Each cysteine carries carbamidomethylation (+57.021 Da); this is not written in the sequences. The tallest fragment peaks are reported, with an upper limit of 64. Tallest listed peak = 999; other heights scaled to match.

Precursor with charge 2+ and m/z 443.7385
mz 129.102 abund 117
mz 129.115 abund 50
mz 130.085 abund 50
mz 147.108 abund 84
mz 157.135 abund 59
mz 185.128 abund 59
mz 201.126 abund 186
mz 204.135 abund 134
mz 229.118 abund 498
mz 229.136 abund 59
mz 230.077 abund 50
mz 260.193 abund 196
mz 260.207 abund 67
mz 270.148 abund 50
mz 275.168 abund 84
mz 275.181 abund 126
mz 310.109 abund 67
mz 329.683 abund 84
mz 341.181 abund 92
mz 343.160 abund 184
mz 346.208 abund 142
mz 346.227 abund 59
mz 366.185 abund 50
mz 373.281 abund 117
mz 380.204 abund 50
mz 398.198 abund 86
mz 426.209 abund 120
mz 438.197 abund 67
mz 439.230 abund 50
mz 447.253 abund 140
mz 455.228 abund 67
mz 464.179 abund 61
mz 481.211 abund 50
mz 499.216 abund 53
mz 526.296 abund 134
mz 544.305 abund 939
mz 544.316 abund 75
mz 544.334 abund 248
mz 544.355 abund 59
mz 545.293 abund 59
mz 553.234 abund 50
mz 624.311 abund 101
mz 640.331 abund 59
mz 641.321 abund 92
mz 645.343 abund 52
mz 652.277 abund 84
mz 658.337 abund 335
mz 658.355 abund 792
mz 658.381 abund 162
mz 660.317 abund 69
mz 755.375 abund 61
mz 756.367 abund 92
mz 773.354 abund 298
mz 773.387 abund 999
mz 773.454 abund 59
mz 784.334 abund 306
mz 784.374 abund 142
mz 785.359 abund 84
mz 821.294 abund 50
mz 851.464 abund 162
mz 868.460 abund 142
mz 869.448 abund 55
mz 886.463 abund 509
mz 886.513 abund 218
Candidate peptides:
  IDNPTAAGK: 99%
Modifications: none
Chemical formula: C37H63N11O14
Calculated monoisotopic mass: 885.4556 Da
Mass error: +7.7 ppm
Intensity explained: 55%
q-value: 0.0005
Measured neutral mass: 885.462 Da
Residues whose order the peaks leave open: G8-K9
Peak identities: 129.102: y1-H2O | 130.085: y1-NH3 | 201.126: a2 | 204.135: y2 | 229.118: b2 | 230.077: int. DN | 275.168: y3 | 329.683: y7²⁺ | 341.181: int. PTAA | 343.160: b3 | 346.208: y4 | 447.253: y5 | 526.296: y6-H2O | 544.305: y6 | 640.331: y7-H2O | 641.321: y7-NH3 | 658.355: y7 | 755.375: y8-H2O | 756.367: y8-NH3 | 773.387: y8 | 886.463: precursor

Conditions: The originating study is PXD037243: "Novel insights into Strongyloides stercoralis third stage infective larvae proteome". Origin (species): Strongyloides stercoralis. The sample: material: infective third-stage larvae (iL3); time: 3 days agar plate culture; extract: RapiGest SF in TEAB lysate, tryptic digest. Protein cleavage by trypsin. Spectrometer: TripleTOF 5600.